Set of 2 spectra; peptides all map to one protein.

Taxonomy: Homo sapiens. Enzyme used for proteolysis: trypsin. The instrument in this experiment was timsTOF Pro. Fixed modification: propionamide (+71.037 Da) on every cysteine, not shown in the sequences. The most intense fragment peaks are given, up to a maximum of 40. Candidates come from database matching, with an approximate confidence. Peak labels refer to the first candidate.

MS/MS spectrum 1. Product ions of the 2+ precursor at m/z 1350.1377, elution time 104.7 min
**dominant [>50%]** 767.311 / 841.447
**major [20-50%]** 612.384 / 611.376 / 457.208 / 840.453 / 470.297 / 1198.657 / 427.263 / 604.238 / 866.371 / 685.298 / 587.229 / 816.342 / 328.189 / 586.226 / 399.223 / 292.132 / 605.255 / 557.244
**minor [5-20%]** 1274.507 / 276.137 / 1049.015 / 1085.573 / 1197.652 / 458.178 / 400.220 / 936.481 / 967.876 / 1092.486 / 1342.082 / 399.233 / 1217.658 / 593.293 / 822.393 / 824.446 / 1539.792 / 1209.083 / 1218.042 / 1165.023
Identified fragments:
457.208 → y3+ +FQY
604.238 → y4+ +M(ox)
767.311 → y5+ +Y
866.371 → y6+ +V
1274.507 → y9+ +NYM
328.189 → b3+ +VDI
427.263 → b4+ +V
611.376 → b6+ +AI
840.453 → b8+ +ND
1197.652 → b11+ +PFI
1539.792 → b14+ +DLN
292.132 → y2-H2O+
399.223 → int DIVA
557.244 → int YMVY
Possible peptides:
* VDIVAINDPFIDLNYMVYM(ox)FQY: secure, 99%

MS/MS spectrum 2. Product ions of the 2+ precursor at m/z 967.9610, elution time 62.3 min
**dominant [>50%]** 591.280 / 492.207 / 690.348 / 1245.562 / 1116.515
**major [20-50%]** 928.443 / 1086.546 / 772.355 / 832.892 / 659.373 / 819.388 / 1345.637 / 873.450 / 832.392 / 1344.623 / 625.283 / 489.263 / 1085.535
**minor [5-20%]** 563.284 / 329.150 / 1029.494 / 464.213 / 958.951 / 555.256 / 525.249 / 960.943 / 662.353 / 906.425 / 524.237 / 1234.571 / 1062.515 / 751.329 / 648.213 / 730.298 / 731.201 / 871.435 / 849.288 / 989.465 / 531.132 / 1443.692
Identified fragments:
524.237 → y4+
625.283 → y5+ +T
772.355 → y6+ +F
871.435 → y7+ +V
928.443 → y8+ +G
1029.494 → y9+ +T
1116.515 → y10+ +S
1245.562 → y11+ +E
1344.623 → y12+ +V
1443.692 → y13+ +V
329.150 → b4+
492.207 → b5+ +Y
591.280 → b6+ +V
690.348 → b7+ +V
819.388 → b8+ +E
906.425 → b9+ +S
989.465 → b10-H2O+
464.213 → a5+
563.284 → a6+
662.353 → a7+
958.951 → parent-H2O++
1345.637 → y12+ isotope
Possible peptides:
* AGAEYVVESTGVFTTM(ox)EK: secure, 99%

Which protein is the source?
Glyceraldehyde-3-phosphate dehydrogenase (GAPDH, P04406).

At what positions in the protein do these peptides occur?
VDIVAINDPFIDLNYMVYMFQY (28-49), AGAEYVVESTGVFTTMEK (90-107).

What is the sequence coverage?
40/335 residues (12%).